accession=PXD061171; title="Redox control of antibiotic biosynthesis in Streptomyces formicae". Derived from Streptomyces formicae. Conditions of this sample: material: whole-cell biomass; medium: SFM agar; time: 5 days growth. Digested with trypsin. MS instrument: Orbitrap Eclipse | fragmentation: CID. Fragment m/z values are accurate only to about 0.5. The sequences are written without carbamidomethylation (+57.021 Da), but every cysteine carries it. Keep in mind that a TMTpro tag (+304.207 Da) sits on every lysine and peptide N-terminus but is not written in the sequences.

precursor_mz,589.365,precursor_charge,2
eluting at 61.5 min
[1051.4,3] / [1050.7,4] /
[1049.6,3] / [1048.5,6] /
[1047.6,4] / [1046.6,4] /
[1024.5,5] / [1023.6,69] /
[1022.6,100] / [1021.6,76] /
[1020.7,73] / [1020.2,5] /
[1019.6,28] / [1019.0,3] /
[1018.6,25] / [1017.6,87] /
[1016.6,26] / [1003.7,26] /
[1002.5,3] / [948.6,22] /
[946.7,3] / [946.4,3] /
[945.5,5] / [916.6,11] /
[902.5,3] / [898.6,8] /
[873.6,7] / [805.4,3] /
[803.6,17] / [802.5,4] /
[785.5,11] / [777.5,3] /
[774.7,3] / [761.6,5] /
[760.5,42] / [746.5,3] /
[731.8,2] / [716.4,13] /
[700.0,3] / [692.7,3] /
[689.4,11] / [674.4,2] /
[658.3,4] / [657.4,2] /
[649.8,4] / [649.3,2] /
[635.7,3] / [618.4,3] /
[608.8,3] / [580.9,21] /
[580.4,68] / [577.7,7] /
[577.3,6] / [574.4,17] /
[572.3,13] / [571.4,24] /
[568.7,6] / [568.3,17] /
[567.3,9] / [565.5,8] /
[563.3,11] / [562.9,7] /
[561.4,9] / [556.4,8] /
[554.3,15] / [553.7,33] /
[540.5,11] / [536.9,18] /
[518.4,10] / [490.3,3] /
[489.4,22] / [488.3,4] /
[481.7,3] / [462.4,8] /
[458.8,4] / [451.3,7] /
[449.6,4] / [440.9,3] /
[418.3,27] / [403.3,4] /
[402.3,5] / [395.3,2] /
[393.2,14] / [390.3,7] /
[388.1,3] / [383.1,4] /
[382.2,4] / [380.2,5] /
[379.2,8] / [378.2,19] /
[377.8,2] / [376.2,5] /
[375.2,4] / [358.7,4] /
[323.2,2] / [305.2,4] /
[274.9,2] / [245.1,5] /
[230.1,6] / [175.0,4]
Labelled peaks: 462.4 y4, 689.4 y6, 760.5 y7, 418.3 b1, 489.4 b2, 716.4 b4, 803.6 b5, 916.6 b6, 1003.7 b7, 785.5 b5-H2O, 898.6 b6-H2O, 390.3 a1, 580.4 prec-H2O++, 490.3 b2 M+1, 761.6 y7 M+1
Candidate sequences:
#1 LAVQSLSR (very high, 99%)
Mods: only the fixed ones
Monoisotopic mass: 1176.7151 Da
Matched intensity: 22%
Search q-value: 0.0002
Source protein: Proteasome subunit alpha (prcA, A0A291Q4N4)
Organism: Streptomyces formicae
Measured neutral mass: 1176.715 Da
Order not shown by the fragments: V3-Q4